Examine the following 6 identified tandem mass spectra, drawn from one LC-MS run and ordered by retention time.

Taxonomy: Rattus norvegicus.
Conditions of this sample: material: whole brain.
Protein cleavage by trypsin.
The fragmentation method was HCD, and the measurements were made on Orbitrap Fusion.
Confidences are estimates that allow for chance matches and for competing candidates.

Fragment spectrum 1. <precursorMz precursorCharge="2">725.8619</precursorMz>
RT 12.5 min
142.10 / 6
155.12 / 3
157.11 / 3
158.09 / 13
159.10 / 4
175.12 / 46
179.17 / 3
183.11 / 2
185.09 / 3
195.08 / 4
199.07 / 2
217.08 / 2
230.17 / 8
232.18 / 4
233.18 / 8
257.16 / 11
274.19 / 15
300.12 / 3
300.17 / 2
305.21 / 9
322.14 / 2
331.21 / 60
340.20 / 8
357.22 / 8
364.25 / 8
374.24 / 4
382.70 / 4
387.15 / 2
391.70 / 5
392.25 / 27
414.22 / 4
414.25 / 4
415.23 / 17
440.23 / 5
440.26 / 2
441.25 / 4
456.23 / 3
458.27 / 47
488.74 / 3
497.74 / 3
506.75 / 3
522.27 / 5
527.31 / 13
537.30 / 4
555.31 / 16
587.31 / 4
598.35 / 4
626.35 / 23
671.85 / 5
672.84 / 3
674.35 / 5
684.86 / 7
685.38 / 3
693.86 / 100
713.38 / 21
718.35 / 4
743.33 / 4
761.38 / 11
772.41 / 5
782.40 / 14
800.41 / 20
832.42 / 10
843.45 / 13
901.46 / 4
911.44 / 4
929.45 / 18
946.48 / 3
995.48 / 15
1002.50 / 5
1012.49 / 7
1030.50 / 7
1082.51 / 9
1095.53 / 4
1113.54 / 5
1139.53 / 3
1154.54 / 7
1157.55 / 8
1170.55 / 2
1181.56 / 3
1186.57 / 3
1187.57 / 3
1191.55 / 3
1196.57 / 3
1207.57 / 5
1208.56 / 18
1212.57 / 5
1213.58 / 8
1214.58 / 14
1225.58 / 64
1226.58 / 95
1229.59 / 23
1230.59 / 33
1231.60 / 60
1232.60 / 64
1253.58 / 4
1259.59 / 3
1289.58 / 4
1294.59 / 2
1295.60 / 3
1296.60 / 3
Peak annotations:
* 157.11 = y1-H2O
* 158.09 = y1-NH3
* 175.12 = y1
* 257.16 = y2-NH3
* 274.19 = y2
* 305.21 = cleaved tag
* 322.14 = internal-YAS
* 357.22 = y3-CH4SO
* 364.25 = a1
* 392.25 = b1
* 458.27 = y4-CH4SO
* 522.27 = y4
* 527.31 = a2
* 537.30 = b2-H2O
* 555.31 = b2
* 587.31 = y5-CH4SO
* 598.35 = a3
* 626.35 = b3
* 674.35 = y6-CH4SO
* 685.38 = a4
* 693.86 = precursor-CH4SO++
* 713.38 = b4
* 761.38 = y7-CH4SO
* 772.41 = a5
* 782.40 = b5-H2O
* 800.41 = b5
* 832.42 = y8-CH4SO
* 901.46 = a6
* 911.44 = b6-H2O
* 929.45 = b6
* 995.48 = y9-CH4SO
* 1002.50 = a7
* 1012.49 = b7-H2O
* 1030.50 = b7
* 1113.54 = b8-CH4SO
Potential peptides:
  [TMTpro]-SYASSETM[Oxidation]VR [very strong, 99%]
Explained intensity: 43%

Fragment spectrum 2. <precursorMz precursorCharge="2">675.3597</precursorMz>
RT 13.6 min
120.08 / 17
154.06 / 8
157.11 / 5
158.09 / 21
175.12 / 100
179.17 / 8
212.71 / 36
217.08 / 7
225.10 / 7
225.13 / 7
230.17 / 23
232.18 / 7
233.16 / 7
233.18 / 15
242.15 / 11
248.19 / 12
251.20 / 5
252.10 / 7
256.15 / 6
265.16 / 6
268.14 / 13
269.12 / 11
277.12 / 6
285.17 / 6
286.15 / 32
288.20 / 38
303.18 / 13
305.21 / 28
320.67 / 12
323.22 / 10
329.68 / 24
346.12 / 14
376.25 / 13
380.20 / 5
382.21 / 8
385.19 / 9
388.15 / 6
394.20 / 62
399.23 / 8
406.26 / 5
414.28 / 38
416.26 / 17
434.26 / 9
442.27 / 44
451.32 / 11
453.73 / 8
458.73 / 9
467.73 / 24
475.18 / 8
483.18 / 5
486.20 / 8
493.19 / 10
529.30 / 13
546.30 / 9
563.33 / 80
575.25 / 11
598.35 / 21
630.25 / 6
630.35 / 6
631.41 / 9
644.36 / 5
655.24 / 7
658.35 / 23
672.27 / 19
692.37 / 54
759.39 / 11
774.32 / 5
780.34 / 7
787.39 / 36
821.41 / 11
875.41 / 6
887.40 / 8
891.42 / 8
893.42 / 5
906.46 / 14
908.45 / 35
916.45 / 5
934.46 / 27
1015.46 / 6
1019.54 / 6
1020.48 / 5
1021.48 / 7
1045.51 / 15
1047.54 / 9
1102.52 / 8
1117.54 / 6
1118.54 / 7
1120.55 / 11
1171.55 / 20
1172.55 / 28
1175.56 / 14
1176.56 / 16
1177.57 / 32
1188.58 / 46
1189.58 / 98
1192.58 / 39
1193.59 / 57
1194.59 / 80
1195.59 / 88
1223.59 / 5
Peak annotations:
* 120.08 = immonium F
* 157.11 = y1-H2O
* 158.09 = y1-NH3
* 175.12 = y1
* 285.17 = y2-H2O
* 286.15 = y2-NH3
* 303.18 = y2
* 305.21 = cleaved tag
* 346.12 = internal-SEE
* 385.19 = b4-H2O++
* 394.20 = b4++
* 399.23 = y3-NH3
* 414.28 = a1
* 416.26 = y3
* 442.27 = b1
* 458.73 = b5-H2O++
* 467.73 = b5++
* 493.19 = internal-SEEF
* 529.30 = b2
* 546.30 = y4-NH3
* 563.33 = y4
* 630.35 = a3
* 658.35 = b3
* 692.37 = y5
* 759.39 = a4
* 787.39 = b4
* 821.41 = y6
* 891.42 = y7-NH3
* 906.46 = a5
* 908.45 = y7
* 916.45 = b5-H2O
* 934.46 = b5
* 1019.54 = a6
* 1047.54 = b6
Potential peptides:
  [TMTpro]-HSEEFLQR [very strong, 99%]
Explained intensity: 43%

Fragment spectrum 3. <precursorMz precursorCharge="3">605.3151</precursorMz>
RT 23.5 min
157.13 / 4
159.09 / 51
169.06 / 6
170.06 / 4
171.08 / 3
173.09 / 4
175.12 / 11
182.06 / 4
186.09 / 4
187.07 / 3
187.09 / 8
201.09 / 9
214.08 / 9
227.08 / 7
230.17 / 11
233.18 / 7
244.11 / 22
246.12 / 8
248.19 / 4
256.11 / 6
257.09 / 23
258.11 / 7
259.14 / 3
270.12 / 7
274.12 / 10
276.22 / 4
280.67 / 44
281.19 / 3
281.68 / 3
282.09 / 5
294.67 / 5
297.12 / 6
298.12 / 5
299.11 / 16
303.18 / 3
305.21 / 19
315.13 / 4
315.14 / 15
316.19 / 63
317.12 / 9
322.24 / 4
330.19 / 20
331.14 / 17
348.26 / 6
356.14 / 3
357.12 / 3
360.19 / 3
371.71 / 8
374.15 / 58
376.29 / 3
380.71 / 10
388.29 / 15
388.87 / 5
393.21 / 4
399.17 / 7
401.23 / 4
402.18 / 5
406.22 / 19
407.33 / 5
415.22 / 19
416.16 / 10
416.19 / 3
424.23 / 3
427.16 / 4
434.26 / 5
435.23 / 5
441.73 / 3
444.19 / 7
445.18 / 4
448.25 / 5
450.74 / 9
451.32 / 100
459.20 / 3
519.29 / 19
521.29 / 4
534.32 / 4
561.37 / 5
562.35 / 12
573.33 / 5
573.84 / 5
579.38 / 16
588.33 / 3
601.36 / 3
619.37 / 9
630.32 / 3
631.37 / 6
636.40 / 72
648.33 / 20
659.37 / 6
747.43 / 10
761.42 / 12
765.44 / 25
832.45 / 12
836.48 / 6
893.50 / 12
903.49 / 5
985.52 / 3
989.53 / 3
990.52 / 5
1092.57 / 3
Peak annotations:
* 175.12 = y1
* 259.14 = y2-NH3
* 305.21 = cleaved tag
* 360.19 = y3-NH3
* 434.26 = b1
* 448.25 = y4
* 519.29 = y5
* 588.33 = b3-CH4SO
* 630.32 = y6-H2O
* 648.33 = y6
* 659.37 = b4-CH4SO
* 761.42 = y7
* 832.45 = y8
* 903.49 = y9
* 989.53 = b8-CH4SO
* 990.52 = y10
Potential peptides:
  [TMTpro]-EM[Oxidation]AATSAAIEAATTR [strong, 90%]
Explained intensity: 12%

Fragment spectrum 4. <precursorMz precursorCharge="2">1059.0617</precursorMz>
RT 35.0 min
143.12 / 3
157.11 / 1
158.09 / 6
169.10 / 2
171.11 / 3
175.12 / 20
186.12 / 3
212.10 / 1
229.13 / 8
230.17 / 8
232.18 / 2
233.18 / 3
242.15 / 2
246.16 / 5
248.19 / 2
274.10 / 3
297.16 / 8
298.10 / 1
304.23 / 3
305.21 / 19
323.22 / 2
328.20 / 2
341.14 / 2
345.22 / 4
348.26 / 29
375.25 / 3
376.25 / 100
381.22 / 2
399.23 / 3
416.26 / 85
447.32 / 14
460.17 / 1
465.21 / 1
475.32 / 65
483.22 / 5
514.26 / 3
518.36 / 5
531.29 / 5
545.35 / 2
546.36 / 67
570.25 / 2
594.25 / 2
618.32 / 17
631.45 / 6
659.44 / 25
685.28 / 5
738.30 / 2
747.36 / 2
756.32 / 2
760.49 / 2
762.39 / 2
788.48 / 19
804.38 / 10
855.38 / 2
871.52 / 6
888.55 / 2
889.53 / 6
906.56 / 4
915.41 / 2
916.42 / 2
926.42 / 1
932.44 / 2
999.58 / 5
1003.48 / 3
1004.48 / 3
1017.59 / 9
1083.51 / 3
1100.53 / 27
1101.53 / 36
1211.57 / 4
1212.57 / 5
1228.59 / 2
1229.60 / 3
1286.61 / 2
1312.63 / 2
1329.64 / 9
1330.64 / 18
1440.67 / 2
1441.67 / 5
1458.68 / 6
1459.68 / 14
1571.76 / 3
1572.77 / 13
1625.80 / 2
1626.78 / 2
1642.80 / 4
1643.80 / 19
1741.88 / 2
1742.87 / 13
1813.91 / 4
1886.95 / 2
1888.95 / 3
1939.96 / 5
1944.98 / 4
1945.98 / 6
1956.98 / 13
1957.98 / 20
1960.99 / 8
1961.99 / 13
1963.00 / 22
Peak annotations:
* 143.12 = internal-VA-CO
* 157.11 = y1-H2O
* 158.09 = y1-NH3
* 169.10 = internal-PA
* 171.11 = internal-VA
* 175.12 = y1
* 229.13 = y2-NH3
* 242.15 = internal-AVA
* 246.16 = y2
* 274.10 = internal-GES
* 297.16 = internal-QPA
* 305.21 = cleaved tag
* 328.20 = y3-NH3
* 345.22 = y3
* 348.26 = a1
* 376.25 = b1
* 399.23 = y4-NH3
* 416.26 = y4
* 447.32 = a2
* 475.32 = b2
* 483.22 = internal-PAQGE
* 514.26 = y5-NH3
* 518.36 = a3
* 531.29 = y5
* 546.36 = b3
* 570.25 = internal-PAQGES
* 618.32 = y6
* 631.45 = a4
* 659.44 = b4
* 747.36 = y7
* 760.49 = a5
* 788.48 = b5
* 804.38 = y8
* 871.52 = b6-H2O
* 889.53 = b6
* 915.41 = y9-NH3
* 916.42 = y9-NH3 iso1
* 932.44 = y9
* 999.58 = b7-H2O
* 1003.48 = y10
* 1004.48 = y10 iso1
* 1017.59 = b7
* 1083.51 = y11-NH3
* 1100.53 = y11
* 1101.53 = y11 iso1
* 1211.57 = y12-NH3
* 1212.57 = y12-NH3 iso1
* 1228.59 = y12
* 1329.64 = y13
* 1440.67 = y14-H2O
* 1458.68 = y14
* 1571.76 = y15
* 1642.80 = y16
* 1741.88 = y17
Potential peptides:
  [TMTpro]-AVAIETQPAQGESDAVAR [very strong, 99%]
Explained intensity: 73%

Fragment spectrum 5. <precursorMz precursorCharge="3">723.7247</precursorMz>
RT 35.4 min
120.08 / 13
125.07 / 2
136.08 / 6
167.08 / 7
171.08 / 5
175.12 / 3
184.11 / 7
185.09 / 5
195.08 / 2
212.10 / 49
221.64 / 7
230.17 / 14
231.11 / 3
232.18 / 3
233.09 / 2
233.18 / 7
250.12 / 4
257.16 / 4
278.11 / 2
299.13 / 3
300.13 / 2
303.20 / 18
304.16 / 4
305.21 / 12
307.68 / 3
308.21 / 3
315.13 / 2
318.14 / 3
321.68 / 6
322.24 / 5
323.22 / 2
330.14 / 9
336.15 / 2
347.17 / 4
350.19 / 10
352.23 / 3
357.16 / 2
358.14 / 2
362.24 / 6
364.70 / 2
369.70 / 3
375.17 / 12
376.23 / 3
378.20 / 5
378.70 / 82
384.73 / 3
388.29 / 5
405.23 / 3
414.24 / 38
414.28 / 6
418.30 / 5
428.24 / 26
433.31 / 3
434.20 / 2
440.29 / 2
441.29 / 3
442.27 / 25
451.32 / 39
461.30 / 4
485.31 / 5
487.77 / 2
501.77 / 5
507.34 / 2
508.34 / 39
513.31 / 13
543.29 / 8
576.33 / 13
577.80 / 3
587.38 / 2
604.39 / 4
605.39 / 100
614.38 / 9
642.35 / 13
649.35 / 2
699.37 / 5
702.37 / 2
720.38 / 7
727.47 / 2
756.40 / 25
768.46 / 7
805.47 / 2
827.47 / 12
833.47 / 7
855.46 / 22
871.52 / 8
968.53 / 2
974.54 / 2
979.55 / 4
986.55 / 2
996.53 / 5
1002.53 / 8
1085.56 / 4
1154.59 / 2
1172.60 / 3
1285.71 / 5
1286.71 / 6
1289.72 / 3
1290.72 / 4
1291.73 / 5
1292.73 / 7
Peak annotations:
* 120.08 = immonium F
* 136.08 = immonium Y
* 167.08 = internal-SP-H2O
* 184.11 = internal-PN-CO
* 185.09 = internal-SP
* 212.10 = internal-PN
* 221.64 = b1++
* 250.12 = internal-NY-CO
* 257.16 = b2++
* 278.11 = internal-NY
* 299.13 = internal-SPN
* 303.20 = y3++
* 305.21 = cleaved tag
* 315.13 = internal-AEGG
* 318.14 = internal-YPG
* 321.68 = b3++
* 336.15 = internal-FTS
* 350.19 = b4++
* 369.70 = b5-H2O++
* 375.17 = internal-PNY
* 378.70 = b5++
* 384.73 = y4++
* 414.28 = a1
* 428.24 = b6++
* 433.31 = y1-H2O
* 442.27 = b1
* 451.32 = y1
* 485.31 = a2
* 501.77 = b7++
* 508.34 = y2
* 513.31 = b2
* 543.29 = b8-H2O++
* 587.38 = y3-H2O
* 605.39 = y3
* 642.35 = b3
* 649.35 = y9-NH3++
* 699.37 = b4
* 756.40 = b5
* 768.46 = y4
* 827.47 = a6
* 855.46 = b6
* 974.54 = a7
* 979.55 = y6
* 1002.53 = b7
* 1085.56 = b8-H2O
* 1172.60 = b9-H2O
Potential peptides:
  [TMTpro]-HAEGGVFTSPNYPGK[TMTpro] [very strong, 99%]
Explained intensity: 71%

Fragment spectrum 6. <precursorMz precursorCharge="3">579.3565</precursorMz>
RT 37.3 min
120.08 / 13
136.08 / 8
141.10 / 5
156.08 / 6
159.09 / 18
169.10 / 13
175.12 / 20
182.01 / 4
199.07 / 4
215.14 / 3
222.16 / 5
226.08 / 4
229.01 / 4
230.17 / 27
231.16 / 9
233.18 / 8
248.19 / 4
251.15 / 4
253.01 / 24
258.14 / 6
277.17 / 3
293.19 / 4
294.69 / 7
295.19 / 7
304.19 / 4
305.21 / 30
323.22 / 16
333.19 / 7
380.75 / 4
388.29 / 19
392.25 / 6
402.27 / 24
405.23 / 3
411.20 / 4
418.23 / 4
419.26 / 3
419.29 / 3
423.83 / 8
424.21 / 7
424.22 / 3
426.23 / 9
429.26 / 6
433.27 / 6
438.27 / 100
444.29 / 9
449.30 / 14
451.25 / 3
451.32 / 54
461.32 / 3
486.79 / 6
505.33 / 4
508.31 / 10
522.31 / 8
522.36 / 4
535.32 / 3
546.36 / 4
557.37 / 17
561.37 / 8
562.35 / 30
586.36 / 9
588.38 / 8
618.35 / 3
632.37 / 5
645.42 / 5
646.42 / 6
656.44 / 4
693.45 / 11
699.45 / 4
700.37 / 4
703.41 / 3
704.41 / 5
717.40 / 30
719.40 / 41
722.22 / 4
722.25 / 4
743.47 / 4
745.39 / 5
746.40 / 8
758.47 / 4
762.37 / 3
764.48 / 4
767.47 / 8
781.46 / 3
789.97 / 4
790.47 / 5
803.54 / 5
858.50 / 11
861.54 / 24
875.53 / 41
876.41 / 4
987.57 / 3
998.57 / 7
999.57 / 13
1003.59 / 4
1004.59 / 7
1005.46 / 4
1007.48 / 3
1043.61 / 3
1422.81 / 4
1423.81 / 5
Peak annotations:
* 231.16 = b1++
* 305.21 = cleaved tag
* 380.75 = b4++
* 429.26 = b5-H2O++
* 438.27 = b5++
* 451.32 = y1
* 461.32 = b1
* 486.79 = b6++
* 522.31 = b7++
* 557.37 = b2-NH3
* 562.35 = y2-H2O
* 656.44 = b3-NH3
* 693.45 = y3
* 743.47 = b4-NH3
* 764.48 = y4
* 858.50 = b5-NH3
* 861.54 = y5
* 875.53 = b5
* 1043.61 = b7
Potential peptides:
  [TMTpro]-RLVSDPALEK[TMTpro] [very strong, 99%]
Explained intensity: 37%